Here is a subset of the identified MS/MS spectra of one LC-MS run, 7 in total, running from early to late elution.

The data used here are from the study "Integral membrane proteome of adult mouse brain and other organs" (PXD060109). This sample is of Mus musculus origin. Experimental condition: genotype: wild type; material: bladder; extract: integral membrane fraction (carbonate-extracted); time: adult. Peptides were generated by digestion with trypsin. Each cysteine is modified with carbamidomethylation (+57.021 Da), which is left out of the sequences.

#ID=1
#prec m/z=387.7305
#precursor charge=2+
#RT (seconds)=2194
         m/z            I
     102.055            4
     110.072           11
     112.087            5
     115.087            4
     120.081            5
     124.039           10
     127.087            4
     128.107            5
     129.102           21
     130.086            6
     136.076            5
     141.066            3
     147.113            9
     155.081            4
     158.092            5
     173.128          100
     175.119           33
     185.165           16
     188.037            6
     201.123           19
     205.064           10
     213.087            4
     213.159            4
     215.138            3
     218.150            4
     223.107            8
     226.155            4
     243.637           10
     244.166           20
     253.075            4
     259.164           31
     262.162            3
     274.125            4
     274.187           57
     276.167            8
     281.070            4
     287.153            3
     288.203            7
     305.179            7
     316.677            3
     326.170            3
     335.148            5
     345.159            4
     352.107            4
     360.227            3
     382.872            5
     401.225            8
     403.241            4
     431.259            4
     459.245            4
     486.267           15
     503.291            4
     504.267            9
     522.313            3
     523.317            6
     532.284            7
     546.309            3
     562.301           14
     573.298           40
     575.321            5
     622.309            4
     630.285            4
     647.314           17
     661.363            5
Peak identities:
| m/z | ion |
|---|---|
| 147.113 | y1 |
| 218.150 | y2 |
| 360.227 | y4 |
| 431.259 | y5 |
| 562.301 | y6 |
| 661.363 | y7 |
| 213.159 | b2 |
| 486.267 | b5 |
| 129.102 | y1-H2O |
| 130.086 | y1-NH3 |
| 201.123 | y2-NH3 |
| 185.165 | a2 |
Proposed peptide: IVMAAAAK
Estimated probability: 99%
Chemical formula: C34H63N9O9S
Theoretical neutral mass: 773.4469 Da
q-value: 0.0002
Precursor neutral mass: 773.446 Da

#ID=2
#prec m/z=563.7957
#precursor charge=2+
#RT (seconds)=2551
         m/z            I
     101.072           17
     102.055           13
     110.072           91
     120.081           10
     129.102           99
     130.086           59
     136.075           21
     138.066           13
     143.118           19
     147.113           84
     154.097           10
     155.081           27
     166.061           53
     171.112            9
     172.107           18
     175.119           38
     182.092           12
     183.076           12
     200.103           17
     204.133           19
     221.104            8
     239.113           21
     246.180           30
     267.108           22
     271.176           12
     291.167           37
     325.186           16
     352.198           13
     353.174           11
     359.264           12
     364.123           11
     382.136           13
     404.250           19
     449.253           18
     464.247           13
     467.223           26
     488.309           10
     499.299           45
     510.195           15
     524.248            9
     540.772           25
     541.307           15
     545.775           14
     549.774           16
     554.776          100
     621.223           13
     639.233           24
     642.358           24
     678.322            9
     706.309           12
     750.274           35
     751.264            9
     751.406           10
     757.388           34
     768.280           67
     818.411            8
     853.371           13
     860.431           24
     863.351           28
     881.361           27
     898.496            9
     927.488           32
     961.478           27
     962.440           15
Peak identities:
| m/z | ion |
|---|---|
| 147.113 | y1 |
| 204.133 | y2 |
| 291.167 | y3 |
| 404.250 | y4 |
| 541.307 | y5 |
| 642.358 | y6 |
| 757.388 | y7 |
| 927.488 | y9 |
| 464.247 | y9²⁺ |
| 200.103 | b2 |
| 129.102 | y1-H2O |
| 130.086 | y1-NH3 |
| 182.092 | b2-H2O |
| 183.076 | b2-NH3 |
| 239.113 | b3-H2O |
| 352.198 | b4-H2O |
| 467.223 | b5-H2O |
| 706.309 | b7-NH3 |
| 353.174 | b7-H2O²⁺ |
| 818.411 | b8-H2O |
| 101.072 | a1 |
| 172.107 | a2 |
| 110.072 | imm H |
Proposed peptide: QAGLDTHLSGK
Estimated probability: 99%
Chemical formula: C47H79N15O17
Theoretical neutral mass: 1125.5778 Da
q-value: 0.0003
Protein: Transforming growth factor-beta-induced protein ig-h3 (Tgfbi, P82198)
Species: Mus musculus
Precursor neutral mass: 1125.577 Da

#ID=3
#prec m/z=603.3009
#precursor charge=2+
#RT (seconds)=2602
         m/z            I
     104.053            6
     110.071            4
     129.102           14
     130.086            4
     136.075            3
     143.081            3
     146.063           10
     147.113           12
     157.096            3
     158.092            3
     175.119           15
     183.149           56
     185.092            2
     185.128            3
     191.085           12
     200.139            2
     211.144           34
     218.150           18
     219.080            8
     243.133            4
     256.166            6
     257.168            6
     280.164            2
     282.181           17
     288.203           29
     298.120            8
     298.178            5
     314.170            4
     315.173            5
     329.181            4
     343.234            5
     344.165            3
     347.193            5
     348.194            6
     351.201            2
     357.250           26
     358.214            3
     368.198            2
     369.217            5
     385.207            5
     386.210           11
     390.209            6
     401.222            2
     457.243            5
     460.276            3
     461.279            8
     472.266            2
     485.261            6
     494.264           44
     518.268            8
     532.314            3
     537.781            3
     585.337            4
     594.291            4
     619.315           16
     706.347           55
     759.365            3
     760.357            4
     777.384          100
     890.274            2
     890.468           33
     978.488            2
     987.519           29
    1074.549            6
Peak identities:
| m/z | ion |
|---|---|
| 175.119 | y1 |
| 390.209 | y3 |
| 518.268 | y4 |
| 619.315 | y5 |
| 706.347 | y6 |
| 777.384 | y7 |
| 890.468 | y8 |
| 987.519 | y9 |
| 494.264 | y9²⁺ |
| 1074.549 | y10 |
| 537.781 | y10²⁺ |
| 219.080 | b2 |
| 158.092 | y1-NH3 |
| 760.357 | y7-NH3 |
| 485.261 | y9-H2O²⁺ |
| 298.120 | b3-H2O |
| 191.085 | a2 |
| 594.291 | precursor-H2O²⁺ |
| 157.096 | internal-SP-CO |
| 183.149 | internal-PL-CO |
| 185.092 | internal-SP |
| 185.128 | internal-LA |
| 211.144 | internal-PL |
| 280.164 | internal-SPL-H2O |
| 282.181 | internal-PLA |
| 298.178 | internal-SPL |
| 104.053 | imm M |
Proposed peptide: MSPLASTQSQR
Estimated probability: 99%
Chemical formula: C48H84N16O18S
Theoretical neutral mass: 1204.5870 Da
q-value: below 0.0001
Protein: Endonuclease domain-containing 1 protein (Endod1, Q8C522)
Species: Mus musculus
Precursor neutral mass: 1204.587 Da

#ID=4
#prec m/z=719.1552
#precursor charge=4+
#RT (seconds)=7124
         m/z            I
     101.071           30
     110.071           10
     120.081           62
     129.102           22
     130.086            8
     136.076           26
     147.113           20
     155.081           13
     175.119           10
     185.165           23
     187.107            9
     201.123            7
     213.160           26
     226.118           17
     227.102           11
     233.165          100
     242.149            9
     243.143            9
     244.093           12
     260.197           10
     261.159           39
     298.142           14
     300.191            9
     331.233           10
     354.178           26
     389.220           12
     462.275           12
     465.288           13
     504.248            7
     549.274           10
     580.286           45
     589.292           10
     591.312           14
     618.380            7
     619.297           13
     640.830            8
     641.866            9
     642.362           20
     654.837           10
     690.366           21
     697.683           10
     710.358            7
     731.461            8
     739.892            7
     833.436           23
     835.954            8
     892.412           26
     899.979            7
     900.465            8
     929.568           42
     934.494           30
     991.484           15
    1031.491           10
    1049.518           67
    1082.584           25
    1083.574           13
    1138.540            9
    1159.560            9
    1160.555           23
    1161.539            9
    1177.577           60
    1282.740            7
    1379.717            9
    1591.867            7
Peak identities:
| m/z | ion |
|---|---|
| 147.113 | y1 |
| 618.380 | y6 |
| 731.461 | y7 |
| 929.568 | y9 |
| 465.288 | y9²⁺ |
| 1282.740 | y13 |
| 641.866 | y13²⁺ |
| 213.160 | b2 |
| 1082.584 | b9 |
| 654.837 | b11²⁺ |
| 1379.717 | b12 |
| 690.366 | b12²⁺ |
| 739.892 | b13²⁺ |
| 1591.867 | b14 |
| 129.102 | y1-H2O |
| 130.086 | y1-NH3 |
| 201.123 | y4-NH3²⁺ |
| 835.954 | b15-H2O²⁺ |
| 899.979 | b17-H2O²⁺ |
| 185.165 | a2 |
| 226.118 | internal-PGA |
| 298.142 | internal-PEA |
| 354.178 | internal-PGAQ |
| 101.071 | imm Q |
Proposed peptide: VLVQVREEEPEAVLPGAQPTLISAISK
Estimated probability: 90%
Chemical formula: C128H217N33O41
Theoretical neutral mass: 2872.5910 Da
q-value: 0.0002
Protein: Fatty acid synthase (Fasn, P19096)
Species: Mus musculus
Precursor neutral mass: 2872.592 Da
Another precursor seems to contribute: FLQDTIEEMALK (2+), giving y2 260.197, b2 261.159, y3 331.233, b3 389.220, y4 462.275, b4 504.248, y5 591.312, y8 934.494, y9 1049.518, y10 1177.577

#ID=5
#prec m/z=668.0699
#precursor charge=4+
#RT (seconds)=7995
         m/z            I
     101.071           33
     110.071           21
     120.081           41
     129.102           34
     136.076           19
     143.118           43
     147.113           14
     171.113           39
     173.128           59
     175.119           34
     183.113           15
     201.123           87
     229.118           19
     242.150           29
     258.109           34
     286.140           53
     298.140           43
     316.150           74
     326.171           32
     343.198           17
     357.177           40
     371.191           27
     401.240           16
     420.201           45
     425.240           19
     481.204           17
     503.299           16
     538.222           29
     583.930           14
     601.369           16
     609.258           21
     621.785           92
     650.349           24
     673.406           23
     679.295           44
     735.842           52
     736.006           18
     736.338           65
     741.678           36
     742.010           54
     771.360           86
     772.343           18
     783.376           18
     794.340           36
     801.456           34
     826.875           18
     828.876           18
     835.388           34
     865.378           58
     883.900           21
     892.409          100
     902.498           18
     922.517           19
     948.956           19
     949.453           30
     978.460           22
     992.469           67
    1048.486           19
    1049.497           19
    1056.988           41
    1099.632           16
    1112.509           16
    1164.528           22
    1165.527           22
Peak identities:
| m/z | ion |
|---|---|
| 175.119 | y1 |
| 420.201 | y3 |
| 621.785 | y10²⁺ |
| 679.295 | y11²⁺ |
| 735.842 | y12²⁺ |
| 771.360 | y13²⁺ |
| 835.388 | y14²⁺ |
| 892.409 | y15²⁺ |
| 948.956 | y16²⁺ |
| 992.469 | y17²⁺ |
| 1056.988 | y18²⁺ |
| 201.123 | b2 |
| 316.150 | b3 |
| 826.875 | y14-NH3²⁺ |
| 883.900 | y15-NH3²⁺ |
| 1112.509 | y19-NH3²⁺ |
| 183.113 | b2-H2O |
| 298.140 | b3-H2O |
| 173.128 | a2 |
| 229.118 | internal-DL |
| 242.150 | internal-LQ |
| 258.109 | internal-QE |
| 357.177 | internal-DLQ |
| 371.191 | internal-LQE |
| 101.071 | imm Q |
| 110.071 | imm H |
| 736.338 | y12²⁺ M+1 |
| 949.453 | y16²⁺ M+1 |
Proposed peptide: LSDLQESINQALDHVRDAEDMNR
Estimated probability: 99%
Chemical formula: C108H177N35O42S
Theoretical neutral mass: 2668.2511 Da
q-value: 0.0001
Protein: Laminin subunit alpha-4 (Lama4, P97927)
Species: Mus musculus
Precursor neutral mass: 2668.250 Da

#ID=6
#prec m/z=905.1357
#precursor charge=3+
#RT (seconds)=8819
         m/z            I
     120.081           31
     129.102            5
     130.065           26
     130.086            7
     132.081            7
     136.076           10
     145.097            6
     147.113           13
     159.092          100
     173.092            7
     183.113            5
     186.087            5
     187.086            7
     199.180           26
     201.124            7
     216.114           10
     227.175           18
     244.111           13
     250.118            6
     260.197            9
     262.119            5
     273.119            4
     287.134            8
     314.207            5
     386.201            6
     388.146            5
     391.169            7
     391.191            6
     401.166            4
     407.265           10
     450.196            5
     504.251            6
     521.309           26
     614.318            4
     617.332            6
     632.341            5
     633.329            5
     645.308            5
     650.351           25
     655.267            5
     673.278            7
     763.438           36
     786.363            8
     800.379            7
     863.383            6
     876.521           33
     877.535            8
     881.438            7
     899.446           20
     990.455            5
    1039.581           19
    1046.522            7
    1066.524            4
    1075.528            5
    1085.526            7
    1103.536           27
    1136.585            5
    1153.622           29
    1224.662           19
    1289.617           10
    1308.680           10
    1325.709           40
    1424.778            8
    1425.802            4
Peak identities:
| m/z | ion |
|---|---|
| 147.113 | y1 |
| 260.197 | y2 |
| 407.265 | y3 |
| 521.309 | y4 |
| 650.351 | y5 |
| 763.438 | y6 |
| 876.521 | y7 |
| 1039.581 | y8 |
| 1153.622 | y9 |
| 1224.662 | y10 |
| 1325.709 | y11 |
| 1424.778 | y12 |
| 227.175 | b2 |
| 314.207 | b3 |
| 614.318 | b6 |
| 800.379 | b8 |
| 899.446 | b9 |
| 1046.522 | b10 |
| 1103.536 | b11 |
| 1289.617 | b12 |
| 129.102 | y1-H2O |
| 130.086 | y1-NH3 |
| 632.341 | y5-H2O |
| 633.329 | y5-NH3 |
| 1308.680 | y11-NH3 |
| 881.438 | b9-H2O |
| 1085.526 | b11-H2O |
| 199.180 | a2 |
| 145.097 | internal-TA-CO |
| 173.092 | internal-TA |
| 183.113 | internal-LS-H2O |
| 186.087 | internal-GQ |
| 201.124 | internal-LS |
| 262.119 | internal-NF |
| 273.119 | internal-SGQ |
| 287.134 | internal-TAN |
| 386.201 | internal-LSGQ |
| 388.146 | internal-SGQD |
| 401.166 | internal-DEGV |
| 450.196 | internal-TANY |
| 120.081 | imm F |
| 136.076 | imm Y |
| 159.092 | imm W |
Proposed peptide: ILSGQDEGVFGWVTANYLLENFIK
Estimated probability: 99%
Chemical formula: C127H189N29O37
Theoretical neutral mass: 2712.3799 Da
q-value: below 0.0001
Protein: Ectonucleoside triphosphate diphosphohydrolase 2 (Entpd2, O55026)
Species: Mus musculus
Precursor neutral mass: 2712.385 Da

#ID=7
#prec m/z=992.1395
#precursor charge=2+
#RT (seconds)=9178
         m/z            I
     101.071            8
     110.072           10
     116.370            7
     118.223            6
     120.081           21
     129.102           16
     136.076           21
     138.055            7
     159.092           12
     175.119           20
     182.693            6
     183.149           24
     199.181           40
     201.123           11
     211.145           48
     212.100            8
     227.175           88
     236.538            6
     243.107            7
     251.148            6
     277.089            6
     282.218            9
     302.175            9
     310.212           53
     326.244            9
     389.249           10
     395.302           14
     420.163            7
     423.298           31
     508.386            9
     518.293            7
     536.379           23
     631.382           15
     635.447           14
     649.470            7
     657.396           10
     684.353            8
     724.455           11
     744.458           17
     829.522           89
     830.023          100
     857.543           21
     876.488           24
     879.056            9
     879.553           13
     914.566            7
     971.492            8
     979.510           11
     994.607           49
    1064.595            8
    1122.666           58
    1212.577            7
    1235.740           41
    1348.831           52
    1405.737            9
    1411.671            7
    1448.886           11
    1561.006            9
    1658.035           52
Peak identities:
| m/z | ion |
|---|---|
| 175.119 | y1 |
| 389.249 | y3 |
| 518.293 | y4 |
| 631.382 | y5 |
| 744.458 | y6 |
| 857.543 | y7 |
| 994.607 | y8 |
| 1122.666 | y9 |
| 1235.740 | y10 |
| 1348.831 | y11 |
| 724.455 | y12²⁺ |
| 1561.006 | y13 |
| 1658.035 | y14 |
| 829.522 | y14²⁺ |
| 879.056 | y15²⁺ |
| 227.175 | b2 |
| 326.244 | b3 |
| 423.298 | b4 |
| 536.379 | b5 |
| 635.447 | b6 |
| 199.181 | a2 |
| 395.302 | a4 |
| 508.386 | a5 |
| 183.149 | internal-PL-CO |
| 211.145 | internal-PL |
| 251.148 | internal-HL |
| 310.212 | internal-LVP |
| 101.071 | imm Q |
| 110.072 | imm H |
| 830.023 | y14²⁺ M+1 |
| 879.553 | y15²⁺ M+1 |
Proposed peptide: LLVPLVLLQHLLLELTR
Estimated probability: 99%
Chemical formula: C95H167N23O22
Theoretical neutral mass: 1982.2656 Da
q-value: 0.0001
Protein: Bcl-2-like protein 13 (Bcl2l13, P59017)
Species: Mus musculus
Precursor neutral mass: 1982.264 Da